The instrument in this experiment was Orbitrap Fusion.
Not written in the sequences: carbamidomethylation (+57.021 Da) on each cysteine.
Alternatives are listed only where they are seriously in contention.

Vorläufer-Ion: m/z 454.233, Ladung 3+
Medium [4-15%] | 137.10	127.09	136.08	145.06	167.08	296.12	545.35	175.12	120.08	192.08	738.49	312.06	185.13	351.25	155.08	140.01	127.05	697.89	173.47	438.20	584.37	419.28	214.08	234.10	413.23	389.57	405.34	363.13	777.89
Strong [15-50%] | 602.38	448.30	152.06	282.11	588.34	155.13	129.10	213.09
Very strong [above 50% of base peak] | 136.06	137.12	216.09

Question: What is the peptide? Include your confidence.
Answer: SGS[Phospho]PDVK[Label:13C(6)15N(2)]GPPPVK[Label:13C(6)15N(2)]
Estimated confidence: 0.95

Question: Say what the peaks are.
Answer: 127.05 [b2-H2O], 137.12 [y1-H2O], 145.06 [b2], 155.13 [y1], 214.08 [b3-H3PO4], 312.06 [b3], 351.25 [y3], 419.28 [y8++], 448.30 [y4], 545.35 [y5], 588.34 [y12-H3PO4++], 602.38 [y6], 738.49 [y7]